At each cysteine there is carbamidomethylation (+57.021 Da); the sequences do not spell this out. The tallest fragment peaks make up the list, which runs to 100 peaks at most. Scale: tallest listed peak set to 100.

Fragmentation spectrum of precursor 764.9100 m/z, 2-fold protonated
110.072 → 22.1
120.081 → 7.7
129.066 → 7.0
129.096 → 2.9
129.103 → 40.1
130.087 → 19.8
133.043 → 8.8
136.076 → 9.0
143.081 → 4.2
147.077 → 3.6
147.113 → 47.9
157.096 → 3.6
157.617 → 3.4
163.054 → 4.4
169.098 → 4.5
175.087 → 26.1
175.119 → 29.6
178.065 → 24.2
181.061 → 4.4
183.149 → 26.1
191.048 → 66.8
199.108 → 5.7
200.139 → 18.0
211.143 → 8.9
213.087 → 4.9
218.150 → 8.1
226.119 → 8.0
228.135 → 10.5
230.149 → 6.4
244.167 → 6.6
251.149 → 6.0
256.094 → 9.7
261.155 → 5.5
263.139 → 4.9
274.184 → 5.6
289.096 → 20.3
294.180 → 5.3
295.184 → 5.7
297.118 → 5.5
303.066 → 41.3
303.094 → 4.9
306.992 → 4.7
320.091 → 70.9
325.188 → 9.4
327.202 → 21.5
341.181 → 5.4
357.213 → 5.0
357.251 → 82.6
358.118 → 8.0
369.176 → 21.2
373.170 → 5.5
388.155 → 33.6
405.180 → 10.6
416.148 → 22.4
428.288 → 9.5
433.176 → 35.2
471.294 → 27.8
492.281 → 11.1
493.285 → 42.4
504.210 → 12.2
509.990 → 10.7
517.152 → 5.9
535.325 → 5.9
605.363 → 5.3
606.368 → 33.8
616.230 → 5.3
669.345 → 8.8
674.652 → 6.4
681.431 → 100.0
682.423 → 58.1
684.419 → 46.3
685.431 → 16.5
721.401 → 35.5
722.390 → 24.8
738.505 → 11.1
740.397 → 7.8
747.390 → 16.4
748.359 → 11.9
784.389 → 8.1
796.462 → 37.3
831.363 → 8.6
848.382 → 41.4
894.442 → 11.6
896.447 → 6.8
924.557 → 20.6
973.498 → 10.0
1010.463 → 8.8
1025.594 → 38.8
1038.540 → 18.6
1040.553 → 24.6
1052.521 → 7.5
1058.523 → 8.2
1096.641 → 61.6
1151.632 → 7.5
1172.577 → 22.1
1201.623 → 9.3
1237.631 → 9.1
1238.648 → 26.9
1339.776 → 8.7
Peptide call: [Carbamyl]-M[Oxidation]EIATKDPLNPIK
Match probability: 99%
Mods: carbamylation on the N-terminus and oxidation on M1
Molecular formula: C66H113N17O22S
Precursor error: +5.7 ppm
Matched intensity: 50%
Bond coverage: 10 of 12
Source protein: Inorganic pyrophosphatase (PPA1, Q15181)
Position in protein: 58-70
Protein's organism: Homo sapiens
Residues whose order the peaks leave open: P8-L9, P11-I12
Labelled peaks:
y1 +K	147.113
y3 +PI	357.251
y4 +N	471.294
y6 +PL	681.431
y7 +D	796.462
y8 +K	924.557
y9 +T	1025.594
y10 +A	1096.641
y11^2+ +I	605.363
b1 +[Carbamyl]-M[Oxidation]	191.048
b2 +E	320.091
b3 +I	433.176
b4 +A	504.210
b7 +TKD	848.382
b9 +PL	1058.523
b10 +N	1172.577
y1-18	129.103
y1-17	130.087
b2-64	256.094
b3-64	369.176
b7-64	784.389
b7-17	831.363
a1	163.054
a3	405.180
int. PL-28	183.149
int. LN-28	200.139
int. PL	211.143
int. DP	213.087
int. LN	228.135
int. TK	230.149
int. PLN	325.188
int. KDP	341.181
int. PLNPI	535.325

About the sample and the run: The sample was obtained from Homo sapiens. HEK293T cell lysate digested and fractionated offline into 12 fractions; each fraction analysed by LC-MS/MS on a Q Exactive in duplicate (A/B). Sample details: strain: HEK293T; material: cells; method: Q Exactive, data-dependent MS/MS. The protein sample was treated with trypsin for digestion. Fragmented by HCD.